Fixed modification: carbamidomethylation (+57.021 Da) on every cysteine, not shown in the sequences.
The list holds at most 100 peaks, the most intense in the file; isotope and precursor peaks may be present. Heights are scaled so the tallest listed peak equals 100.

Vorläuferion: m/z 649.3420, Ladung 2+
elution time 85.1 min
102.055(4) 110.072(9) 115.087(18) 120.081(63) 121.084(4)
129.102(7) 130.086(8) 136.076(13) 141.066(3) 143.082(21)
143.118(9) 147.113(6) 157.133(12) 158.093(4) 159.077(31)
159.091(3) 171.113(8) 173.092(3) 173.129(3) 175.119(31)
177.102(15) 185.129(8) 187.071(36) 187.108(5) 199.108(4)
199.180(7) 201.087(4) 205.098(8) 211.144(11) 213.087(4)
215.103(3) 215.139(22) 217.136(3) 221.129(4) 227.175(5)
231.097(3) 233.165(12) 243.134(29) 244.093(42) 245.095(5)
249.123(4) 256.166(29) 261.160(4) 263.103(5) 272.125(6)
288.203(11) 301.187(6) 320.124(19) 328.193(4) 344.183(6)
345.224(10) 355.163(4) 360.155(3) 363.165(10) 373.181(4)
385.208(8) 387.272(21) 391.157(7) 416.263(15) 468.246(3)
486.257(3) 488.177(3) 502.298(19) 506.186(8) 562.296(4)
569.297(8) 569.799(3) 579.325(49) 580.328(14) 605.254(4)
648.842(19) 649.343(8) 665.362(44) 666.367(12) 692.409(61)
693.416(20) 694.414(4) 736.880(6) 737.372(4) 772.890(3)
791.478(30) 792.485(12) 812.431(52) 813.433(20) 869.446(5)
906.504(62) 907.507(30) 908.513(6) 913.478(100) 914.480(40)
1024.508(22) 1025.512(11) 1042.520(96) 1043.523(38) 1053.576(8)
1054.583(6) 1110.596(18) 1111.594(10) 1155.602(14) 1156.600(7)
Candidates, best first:
  AAIETFYDVIR, firm, 99%
PTMs: none; Theoretical neutral mass: 1296.6714 Da; Error: -1.5 ppm; Intensity explained: 53%; Bond coverage: 9 of 10; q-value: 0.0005; Protein match: Uptake hydrogenase small subunit (EHO51_17475, A0A3G8MA28); Protein positions: 2-12; Measured neutral mass: 1296.669 Da; Residues the ladder does not order: none
Assignments: 913.48 y7, 1042.52 y8, 120.08 imm. F, 812.43 y6, 665.36 y5, 914.48 y7 iso1, 1043.52 y8 iso1, 175.12 y1, 243.13 int. IE, 256.17 b3, 1024.51 y8-H2O, 215.14 int. IE-CO, 387.27 y3, 143.08 b2, 813.43 y6 iso1, 502.30 y4, 115.09 a2, 1155.60 y9, 136.08 imm. Y, 157.13 int. AI-CO, 666.37 y5 iso1, 288.20 y2, 1025.51 y8-H2O iso1, 185.13 int. AI, 569.30 y9-H2O^2+, 385.21 b4, 649.34 prec^2+, 1156.60 y9 iso1, 344.18 int. IET, 187.11 int. DV-CO, 221.13 int. TF-CO, 213.09 int. ET-H2O, 102.06 imm. E, 121.08 imm. F iso1, 158.09 y1-NH3, 249.12 int. TF, 569.80 y9-H2O^2+ iso1, 486.26 b5, 468.25 b5-H2O, 215.10 int. DV, 231.10 int. ET
Probably co-isolated: DAGFDVIYAGIR, charge 2, m/z 648.83; its peaks: 187.07 b2, 244.09 b3, 345.22 y3, 416.26 y4, 506.19 b5, 579.33 y5, 605.25 b6, 692.41 y6, 791.48 y7, 906.50 y8, 1053.58 y9, 1110.60 y10

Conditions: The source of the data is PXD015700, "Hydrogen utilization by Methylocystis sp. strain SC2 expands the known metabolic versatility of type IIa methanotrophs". Organism(s): Methylocystis hydrogenophila. Sample conditions: strain: SC2; material: cells. Enzyme: trypsin. The spectra were recorded on Q Exactive.